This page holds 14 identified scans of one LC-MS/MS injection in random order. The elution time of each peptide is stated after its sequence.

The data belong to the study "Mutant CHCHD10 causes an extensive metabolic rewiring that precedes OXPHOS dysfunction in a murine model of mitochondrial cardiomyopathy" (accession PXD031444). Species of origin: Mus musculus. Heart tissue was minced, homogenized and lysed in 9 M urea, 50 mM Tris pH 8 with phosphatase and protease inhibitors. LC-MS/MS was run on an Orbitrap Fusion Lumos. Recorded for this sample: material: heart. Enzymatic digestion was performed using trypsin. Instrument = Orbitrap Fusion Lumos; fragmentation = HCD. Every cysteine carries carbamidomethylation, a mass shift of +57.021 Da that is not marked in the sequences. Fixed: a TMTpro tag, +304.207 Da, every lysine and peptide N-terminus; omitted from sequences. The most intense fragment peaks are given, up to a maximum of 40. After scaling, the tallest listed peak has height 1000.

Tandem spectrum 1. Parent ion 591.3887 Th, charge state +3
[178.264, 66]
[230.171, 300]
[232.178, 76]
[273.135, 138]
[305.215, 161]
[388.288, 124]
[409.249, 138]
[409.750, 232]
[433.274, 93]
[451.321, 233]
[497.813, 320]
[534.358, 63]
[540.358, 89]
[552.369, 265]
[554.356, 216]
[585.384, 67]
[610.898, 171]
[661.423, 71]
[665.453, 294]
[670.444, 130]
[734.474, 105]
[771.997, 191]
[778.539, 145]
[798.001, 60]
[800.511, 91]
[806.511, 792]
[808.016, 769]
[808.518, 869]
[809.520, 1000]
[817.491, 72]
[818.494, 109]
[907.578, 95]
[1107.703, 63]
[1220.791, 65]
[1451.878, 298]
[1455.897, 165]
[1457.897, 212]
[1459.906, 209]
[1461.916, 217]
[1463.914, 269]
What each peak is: 497.813 -> b3^2; 665.453 -> y3; 552.369 -> y2; 451.321 -> y1; 554.356 -> b4^2; 610.898 -> b5^2; 305.215 -> cleaved tag; 778.539 -> y4; 670.444 -> y6^2; 907.578 -> y5; 433.274 -> b1; 661.423 -> b6^2; 585.384 -> p-18^3; 1220.791 -> b5; 534.358 -> y2-18; 1107.703 -> b4
Putative peptide: QKEILTK
ID confidence: 99%
Eluted at 40.3 min

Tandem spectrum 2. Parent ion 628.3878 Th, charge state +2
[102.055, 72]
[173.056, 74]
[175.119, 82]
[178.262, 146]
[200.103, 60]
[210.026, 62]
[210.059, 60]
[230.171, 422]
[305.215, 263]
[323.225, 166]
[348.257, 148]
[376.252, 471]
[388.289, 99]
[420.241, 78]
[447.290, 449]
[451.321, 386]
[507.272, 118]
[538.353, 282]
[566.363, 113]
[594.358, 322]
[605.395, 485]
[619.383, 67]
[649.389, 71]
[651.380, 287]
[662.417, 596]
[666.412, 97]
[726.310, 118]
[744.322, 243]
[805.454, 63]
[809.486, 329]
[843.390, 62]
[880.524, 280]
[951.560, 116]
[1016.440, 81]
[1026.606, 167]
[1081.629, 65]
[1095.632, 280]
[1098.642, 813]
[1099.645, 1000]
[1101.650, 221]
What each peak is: 662.417 -> y4; 605.395 -> y3; 376.252 -> b1; 447.290 -> b2; 451.321 -> y1; 809.486 -> y5; 594.358 -> b3; 651.380 -> b4; 880.524 -> y6; 305.215 -> cleaved tag; 348.257 -> a1; 566.363 -> a3; 619.383 -> p-18^2; 805.454 -> b6
Putative peptide: AAFGPGK
ID confidence: 99%
Eluted at 36.8 min

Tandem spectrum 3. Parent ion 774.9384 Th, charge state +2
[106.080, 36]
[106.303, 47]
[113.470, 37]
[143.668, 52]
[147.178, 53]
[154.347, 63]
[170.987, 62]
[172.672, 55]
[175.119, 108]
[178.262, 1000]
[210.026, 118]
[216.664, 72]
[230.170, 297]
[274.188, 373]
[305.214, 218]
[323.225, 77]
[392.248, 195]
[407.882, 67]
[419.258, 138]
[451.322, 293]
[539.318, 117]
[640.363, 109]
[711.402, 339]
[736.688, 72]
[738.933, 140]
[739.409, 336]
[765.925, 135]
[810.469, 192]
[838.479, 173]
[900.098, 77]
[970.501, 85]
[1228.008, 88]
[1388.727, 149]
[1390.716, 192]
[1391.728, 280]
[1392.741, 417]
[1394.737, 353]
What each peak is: 711.402 -> b4; 739.409 -> y3; 451.322 -> y1; 305.214 -> cleaved tag; 392.248 -> b1; 810.469 -> b5; 838.479 -> y4; 539.318 -> b2; 640.363 -> b3; 970.501 -> b6
Putative peptide: SFTAVCQK
ID confidence: 99%
Eluted at 42.4 min

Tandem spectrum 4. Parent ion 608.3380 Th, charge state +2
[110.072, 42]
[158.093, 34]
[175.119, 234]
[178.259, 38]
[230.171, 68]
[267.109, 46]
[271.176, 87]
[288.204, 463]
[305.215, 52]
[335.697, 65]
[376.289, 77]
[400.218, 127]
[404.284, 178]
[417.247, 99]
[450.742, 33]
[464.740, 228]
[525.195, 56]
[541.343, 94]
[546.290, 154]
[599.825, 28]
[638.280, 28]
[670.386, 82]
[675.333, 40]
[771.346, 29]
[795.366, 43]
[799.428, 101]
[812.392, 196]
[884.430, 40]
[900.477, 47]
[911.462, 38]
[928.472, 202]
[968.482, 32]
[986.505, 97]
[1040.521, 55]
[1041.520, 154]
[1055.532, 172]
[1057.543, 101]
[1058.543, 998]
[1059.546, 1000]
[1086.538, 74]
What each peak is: 288.204 -> y2; 175.119 -> y1; 464.740 -> b5^2; 928.472 -> b5; 812.392 -> y6; 404.284 -> b1; 546.290 -> y4; 400.218 -> b4^2; 799.428 -> b4; 417.247 -> y3; 541.343 -> b2; 271.176 -> y2-17; 670.386 -> b3; 376.289 -> a1; 525.195 -> internal HEEE; 305.215 -> cleaved tag; 900.477 -> a5; 267.109 -> internal HE; 795.366 -> y6-17; 110.072 -> immonium H; 675.333 -> y5; 158.093 -> y1-17; 599.825 -> p-17^2
Putative peptide: VHEEEIR
ID confidence: 99%
Eluted at 15.1 min

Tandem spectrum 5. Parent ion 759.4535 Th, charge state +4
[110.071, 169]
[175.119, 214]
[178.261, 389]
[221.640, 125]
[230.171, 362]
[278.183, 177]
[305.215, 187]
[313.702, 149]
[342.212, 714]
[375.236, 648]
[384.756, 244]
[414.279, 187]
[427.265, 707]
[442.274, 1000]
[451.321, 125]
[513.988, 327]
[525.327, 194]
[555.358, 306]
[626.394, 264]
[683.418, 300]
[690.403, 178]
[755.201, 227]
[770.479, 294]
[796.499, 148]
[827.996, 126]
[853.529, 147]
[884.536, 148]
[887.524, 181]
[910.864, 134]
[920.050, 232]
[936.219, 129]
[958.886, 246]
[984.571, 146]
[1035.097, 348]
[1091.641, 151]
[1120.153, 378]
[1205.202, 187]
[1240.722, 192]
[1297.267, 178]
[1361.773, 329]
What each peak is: 442.274 -> b1; 342.212 -> b4^2; 427.265 -> b6^2; 375.236 -> y3; 1120.153 -> y15^2; 1035.097 -> y13^2; 513.988 -> y8^3; 555.358 -> b2; 683.418 -> b4; 770.479 -> y8^2; 626.394 -> b3; 920.050 -> y11^2; 755.201 -> p-17^4; 175.119 -> y1; 525.327 -> b8-18^2; 1240.722 -> y18^2; 1205.202 -> y17^2; 305.215 -> cleaved tag; 414.279 -> a1; 887.524 -> b17^3; 690.403 -> y13^3; 1297.267 -> y19^2; 278.183 -> b2^2; 110.071 -> immonium H; 1091.641 -> y14^2; 313.702 -> b3^2; 884.536 -> y10^2; 796.499 -> b5; 853.529 -> b6; 984.571 -> y12^2; 827.996 -> y9^2; 221.640 -> b1^2
Putative peptide: HLAGLGLTEAIDKNKADLSR
ID confidence: 99%
Eluted at 63.5 min

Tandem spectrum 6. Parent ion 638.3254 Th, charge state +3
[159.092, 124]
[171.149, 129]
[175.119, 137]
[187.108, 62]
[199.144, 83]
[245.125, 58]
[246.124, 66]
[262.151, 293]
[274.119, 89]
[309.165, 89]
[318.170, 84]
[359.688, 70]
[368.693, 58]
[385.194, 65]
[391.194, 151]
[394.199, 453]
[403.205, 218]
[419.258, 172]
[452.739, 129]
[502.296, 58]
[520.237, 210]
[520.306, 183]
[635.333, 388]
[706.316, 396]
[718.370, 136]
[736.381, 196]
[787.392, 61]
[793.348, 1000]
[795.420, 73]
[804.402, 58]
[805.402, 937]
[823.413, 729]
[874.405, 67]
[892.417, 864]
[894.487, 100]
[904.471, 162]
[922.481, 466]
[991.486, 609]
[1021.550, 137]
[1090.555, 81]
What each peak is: 793.348 -> y6; 805.402 -> b5-18; 892.417 -> y7; 823.413 -> b5; 991.486 -> y8; 922.481 -> b6; 706.316 -> y5; 635.333 -> b3; 262.151 -> y2; 520.237 -> y4; 736.381 -> b4; 520.306 -> b2; 419.258 -> b1; 904.471 -> b6-18; 391.194 -> y3; 175.119 -> y1; 1021.550 -> b7; 718.370 -> b4-18; 171.149 -> internal VV-28; 159.092 -> immonium W; 894.487 -> a6; 274.119 -> internal SW; 199.144 -> internal VV; 1090.555 -> y9; 795.420 -> a5; 874.405 -> y7-18; 246.124 -> internal SW-28; 187.108 -> internal SV; 245.125 -> y2-17; 502.296 -> b2-18
Putative peptide: NTDTSVVVSWEESR
ID confidence: 99%
Eluted at 54.9 min

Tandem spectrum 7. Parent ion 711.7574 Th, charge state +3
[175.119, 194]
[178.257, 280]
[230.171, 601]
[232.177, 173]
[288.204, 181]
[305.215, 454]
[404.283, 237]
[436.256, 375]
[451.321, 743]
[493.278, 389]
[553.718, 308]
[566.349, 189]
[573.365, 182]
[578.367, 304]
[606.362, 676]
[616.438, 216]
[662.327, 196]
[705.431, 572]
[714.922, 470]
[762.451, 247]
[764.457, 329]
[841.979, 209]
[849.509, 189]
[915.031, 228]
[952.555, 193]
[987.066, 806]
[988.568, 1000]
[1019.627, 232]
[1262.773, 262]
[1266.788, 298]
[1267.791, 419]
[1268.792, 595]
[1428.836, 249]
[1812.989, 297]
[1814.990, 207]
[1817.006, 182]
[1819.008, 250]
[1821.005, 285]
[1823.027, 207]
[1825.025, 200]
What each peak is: 451.321 -> y1; 606.362 -> b3; 705.431 -> b4; 714.922 -> y7^2; 305.215 -> cleaved tag; 493.278 -> b2; 436.256 -> b1; 764.457 -> y8^2; 578.367 -> a3; 1428.836 -> y7; 762.451 -> b5; 841.979 -> b10^2; 849.509 -> y10^2; 566.349 -> y2; 573.365 -> y4^2
Putative peptide: MGIVGPEFKDK
ID confidence: 99%
Eluted at 61.8 min

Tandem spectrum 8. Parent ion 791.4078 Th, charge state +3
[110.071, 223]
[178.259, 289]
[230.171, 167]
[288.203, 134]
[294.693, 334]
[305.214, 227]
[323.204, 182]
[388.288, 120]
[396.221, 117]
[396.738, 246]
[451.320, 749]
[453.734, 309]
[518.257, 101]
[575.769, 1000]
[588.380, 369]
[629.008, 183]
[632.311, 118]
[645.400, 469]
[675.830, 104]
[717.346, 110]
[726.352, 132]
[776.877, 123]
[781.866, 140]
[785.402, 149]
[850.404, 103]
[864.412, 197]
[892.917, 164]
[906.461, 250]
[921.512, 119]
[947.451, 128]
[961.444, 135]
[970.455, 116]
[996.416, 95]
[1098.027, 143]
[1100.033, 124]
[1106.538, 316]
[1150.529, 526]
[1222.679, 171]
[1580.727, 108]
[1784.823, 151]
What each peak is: 575.769 -> b8^2; 451.320 -> y1; 1150.529 -> b8; 645.400 -> y3; 588.380 -> y2; 294.693 -> y2^2; 453.734 -> b6^2; 906.461 -> b6; 396.738 -> y4^2; 305.214 -> cleaved tag; 110.071 -> immonium H; 864.412 -> b13^2; 323.204 -> y3^2; 1222.679 -> y8; 892.917 -> b14^2; 1784.823 -> b14; 785.402 -> p-18^3; 781.866 -> b12-18^2; 961.444 -> b15^2; 726.352 -> b11^2; 921.512 -> y5; 632.311 -> b9^2; 396.221 -> b5^2; 717.346 -> b11-18^2; 1580.727 -> b12; 675.830 -> b10^2; 518.257 -> b7^2
Putative peptide: ASRGDDEDISTEFGHK
ID confidence: 99%
Eluted at 34.3 min

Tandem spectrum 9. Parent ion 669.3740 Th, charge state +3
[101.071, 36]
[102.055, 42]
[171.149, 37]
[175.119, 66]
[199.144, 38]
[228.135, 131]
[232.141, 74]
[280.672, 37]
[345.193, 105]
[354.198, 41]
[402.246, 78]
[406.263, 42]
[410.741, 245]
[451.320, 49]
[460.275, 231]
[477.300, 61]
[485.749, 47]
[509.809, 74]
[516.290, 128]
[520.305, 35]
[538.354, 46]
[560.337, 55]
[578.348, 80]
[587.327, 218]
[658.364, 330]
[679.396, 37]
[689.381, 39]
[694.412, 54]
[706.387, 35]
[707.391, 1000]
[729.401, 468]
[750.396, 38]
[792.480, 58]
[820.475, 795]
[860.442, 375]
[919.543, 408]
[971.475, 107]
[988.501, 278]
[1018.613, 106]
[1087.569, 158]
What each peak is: 707.391 -> b4; 820.475 -> b5; 729.401 -> y8; 919.543 -> b6; 860.442 -> y9; 658.364 -> y7; 988.501 -> y10; 587.327 -> y6; 1087.569 -> y11; 228.135 -> internal VQ; 516.290 -> y5; 971.475 -> y10-17; 1018.613 -> b7; 578.348 -> b3; 402.246 -> y4; 232.141 -> y2; 175.119 -> y1; 477.300 -> b2; 792.480 -> a5; 560.337 -> b3-18; 102.055 -> immonium E; 406.263 -> b1; 689.381 -> b4-18; 199.144 -> internal VV; 679.396 -> a4; 171.149 -> internal VV-28; 101.071 -> immonium Q
Putative peptide: TATEIVVQMAAANGIGR
ID confidence: 99%
Eluted at 86.6 min

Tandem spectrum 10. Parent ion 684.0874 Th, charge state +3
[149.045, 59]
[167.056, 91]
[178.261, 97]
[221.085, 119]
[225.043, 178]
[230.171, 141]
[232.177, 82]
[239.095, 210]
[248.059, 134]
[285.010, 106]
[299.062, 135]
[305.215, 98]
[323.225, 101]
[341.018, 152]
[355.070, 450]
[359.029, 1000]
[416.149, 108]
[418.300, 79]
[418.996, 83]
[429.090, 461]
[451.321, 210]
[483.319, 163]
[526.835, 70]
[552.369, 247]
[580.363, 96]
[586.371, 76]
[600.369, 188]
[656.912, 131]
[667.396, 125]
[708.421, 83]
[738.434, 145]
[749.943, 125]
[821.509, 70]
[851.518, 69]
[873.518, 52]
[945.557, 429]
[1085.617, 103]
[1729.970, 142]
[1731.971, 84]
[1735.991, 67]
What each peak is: 552.369 -> y2; 451.321 -> y1; 600.369 -> b5^2; 483.319 -> b3^2; 738.434 -> y4; 656.912 -> b6^2; 667.396 -> y3; 749.943 -> b8^2; 1085.617 -> y7; 305.215 -> cleaved tag; 418.300 -> b1; 526.835 -> b4^2; 851.518 -> y5
Putative peptide: LKDSFLADTK
ID confidence: 99%
Eluted at 62.5 min

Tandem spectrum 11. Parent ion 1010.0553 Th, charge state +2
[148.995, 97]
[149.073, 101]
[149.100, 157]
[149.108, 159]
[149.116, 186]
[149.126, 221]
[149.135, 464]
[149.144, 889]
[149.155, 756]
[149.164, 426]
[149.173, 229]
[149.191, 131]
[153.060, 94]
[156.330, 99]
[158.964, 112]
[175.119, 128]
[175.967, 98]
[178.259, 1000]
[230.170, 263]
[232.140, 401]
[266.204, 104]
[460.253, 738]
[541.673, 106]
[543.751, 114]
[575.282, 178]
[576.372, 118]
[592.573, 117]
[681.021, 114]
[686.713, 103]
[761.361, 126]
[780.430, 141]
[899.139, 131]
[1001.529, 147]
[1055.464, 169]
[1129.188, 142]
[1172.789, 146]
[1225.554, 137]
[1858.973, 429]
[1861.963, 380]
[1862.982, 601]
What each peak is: 460.253 -> y4; 232.140 -> y2; 575.282 -> y5; 1055.464 -> y8; 1001.529 -> p-17^2; 780.430 -> b8^2; 1225.554 -> y10; 175.119 -> y1; 761.361 -> y6
Putative peptide: GKGIYMWDVEGR
ID confidence: 99%
Eluted at 61.7 min

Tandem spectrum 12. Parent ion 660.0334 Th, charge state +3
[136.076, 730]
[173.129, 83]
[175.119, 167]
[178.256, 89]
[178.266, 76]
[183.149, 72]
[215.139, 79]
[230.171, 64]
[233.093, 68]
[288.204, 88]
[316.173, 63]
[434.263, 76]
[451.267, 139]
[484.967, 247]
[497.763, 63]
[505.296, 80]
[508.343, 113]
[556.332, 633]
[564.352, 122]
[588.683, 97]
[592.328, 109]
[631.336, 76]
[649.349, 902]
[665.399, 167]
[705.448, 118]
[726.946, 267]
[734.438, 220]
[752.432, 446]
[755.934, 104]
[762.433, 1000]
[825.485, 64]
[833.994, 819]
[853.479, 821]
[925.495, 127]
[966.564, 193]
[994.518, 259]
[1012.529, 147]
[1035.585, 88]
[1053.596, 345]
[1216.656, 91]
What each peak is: 762.433 -> b5; 649.349 -> b4; 853.479 -> y7; 136.076 -> immonium Y; 752.432 -> y6; 1053.596 -> y9; 994.518 -> b7-18; 734.438 -> a5; 966.564 -> y8; 175.119 -> y1; 665.399 -> y5; 1012.529 -> b7; 451.267 -> y3; 925.495 -> b6; 564.352 -> y4; 592.328 -> b3; 1216.656 -> y10; 1035.585 -> y9-18; 288.204 -> y2; 505.296 -> b2; 215.139 -> internal LT; 631.336 -> b4-18
Putative peptide: EASGLYSLTSTLYLR
ID confidence: 99%
Eluted at 90.9 min

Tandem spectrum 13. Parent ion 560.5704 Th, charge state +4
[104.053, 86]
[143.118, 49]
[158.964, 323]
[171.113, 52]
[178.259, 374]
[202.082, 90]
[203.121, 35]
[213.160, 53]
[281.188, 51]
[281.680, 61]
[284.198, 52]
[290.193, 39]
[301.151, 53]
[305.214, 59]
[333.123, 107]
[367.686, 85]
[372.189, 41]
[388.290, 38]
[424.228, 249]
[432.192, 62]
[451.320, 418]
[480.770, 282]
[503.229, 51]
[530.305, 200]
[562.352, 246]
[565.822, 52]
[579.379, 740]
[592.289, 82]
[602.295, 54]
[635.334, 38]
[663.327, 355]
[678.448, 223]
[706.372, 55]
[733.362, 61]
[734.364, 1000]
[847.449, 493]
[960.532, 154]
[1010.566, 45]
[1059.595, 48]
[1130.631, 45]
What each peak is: 734.364 -> b5; 579.379 -> y2; 847.449 -> b6; 451.320 -> y1; 663.327 -> b4; 562.352 -> y2-17; 678.448 -> y3; 960.532 -> b7; 333.123 -> internal SNM; 202.082 -> internal SN; 104.053 -> immonium M; 592.289 -> b3; 432.192 -> internal VSNM; 281.680 -> y2-17^2; 305.214 -> cleaved tag; 706.372 -> a5; 301.151 -> internal VSN; 213.160 -> internal LV; 284.198 -> internal LVA; 171.113 -> internal VA; 143.118 -> internal VA-28; 1059.595 -> b8; 1130.631 -> b9; 1010.566 -> y6; 372.189 -> internal AVSN; 290.193 -> y2^2; 635.334 -> a4
Putative peptide: DDGAAILVAVSNMVQK
ID confidence: 99%
Eluted at 110.3 min

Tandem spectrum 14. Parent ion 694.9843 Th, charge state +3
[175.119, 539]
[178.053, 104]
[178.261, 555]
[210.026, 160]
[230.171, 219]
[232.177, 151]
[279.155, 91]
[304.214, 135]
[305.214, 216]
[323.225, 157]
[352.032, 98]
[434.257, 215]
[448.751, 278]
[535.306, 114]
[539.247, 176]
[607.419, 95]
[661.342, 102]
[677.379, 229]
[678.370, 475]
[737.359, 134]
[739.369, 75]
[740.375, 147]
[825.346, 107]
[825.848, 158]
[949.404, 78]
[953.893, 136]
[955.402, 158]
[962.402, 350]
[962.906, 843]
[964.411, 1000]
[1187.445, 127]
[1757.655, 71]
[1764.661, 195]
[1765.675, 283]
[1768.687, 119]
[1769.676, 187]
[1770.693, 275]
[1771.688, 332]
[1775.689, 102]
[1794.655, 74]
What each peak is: 175.119 -> y1; 448.751 -> y4^2; 305.214 -> cleaved tag; 434.257 -> b1; 825.848 -> y10^2 13C; 304.214 -> y2^2; 1187.445 -> b7; 535.306 -> b2; 825.346 -> y10^2; 607.419 -> y2
Putative peptide: ETCGCCDCEKR
ID confidence: 99%
Eluted at 12.5 min